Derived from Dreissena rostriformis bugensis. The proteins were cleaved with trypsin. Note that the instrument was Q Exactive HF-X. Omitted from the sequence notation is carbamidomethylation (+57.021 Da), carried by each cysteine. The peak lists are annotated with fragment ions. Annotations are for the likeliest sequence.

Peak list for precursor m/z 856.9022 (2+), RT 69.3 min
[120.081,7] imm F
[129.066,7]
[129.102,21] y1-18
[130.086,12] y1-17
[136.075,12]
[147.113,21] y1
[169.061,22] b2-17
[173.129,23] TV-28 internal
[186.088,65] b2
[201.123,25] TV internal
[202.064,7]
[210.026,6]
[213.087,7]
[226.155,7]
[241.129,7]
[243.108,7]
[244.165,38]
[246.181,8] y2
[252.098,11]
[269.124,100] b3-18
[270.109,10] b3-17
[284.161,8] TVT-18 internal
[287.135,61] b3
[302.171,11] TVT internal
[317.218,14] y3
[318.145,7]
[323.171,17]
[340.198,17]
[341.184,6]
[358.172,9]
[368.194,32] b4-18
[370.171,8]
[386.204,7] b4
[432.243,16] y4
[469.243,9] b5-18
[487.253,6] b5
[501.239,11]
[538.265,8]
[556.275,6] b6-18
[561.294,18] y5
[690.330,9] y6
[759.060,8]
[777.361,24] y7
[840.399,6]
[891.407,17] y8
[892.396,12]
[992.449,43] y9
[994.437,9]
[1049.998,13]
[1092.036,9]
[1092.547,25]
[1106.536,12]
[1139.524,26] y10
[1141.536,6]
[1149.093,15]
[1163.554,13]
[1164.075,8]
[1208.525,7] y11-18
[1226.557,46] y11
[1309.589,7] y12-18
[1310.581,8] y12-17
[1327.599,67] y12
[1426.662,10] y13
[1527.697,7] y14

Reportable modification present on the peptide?
No reportable modification.

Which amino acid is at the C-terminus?
Lysine [K].

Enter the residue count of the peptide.
The peptide has 16 residues.

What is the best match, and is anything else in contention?
GQTVTSFTNSEEDAVK
How sure: very high

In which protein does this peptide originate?
DJ-1/PfpI domain-containing protein (DPMN_035396, A0A9D4M9L1, Dreissena polymorpha), residues 154 to 169.

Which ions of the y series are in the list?
y1, y2, y3, y4, y5, y6, y7, y8, y9, y10, y11, y12, y13 and y14.

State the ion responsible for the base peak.
The peak at m/z 269.124 is b3-18: the first 3 residues (GQT), charge 1+ after loss of water.

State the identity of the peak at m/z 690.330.
The signal at m/z 690.330 is annotated y6: the last 6 residues (EEDAVK), charge 1+.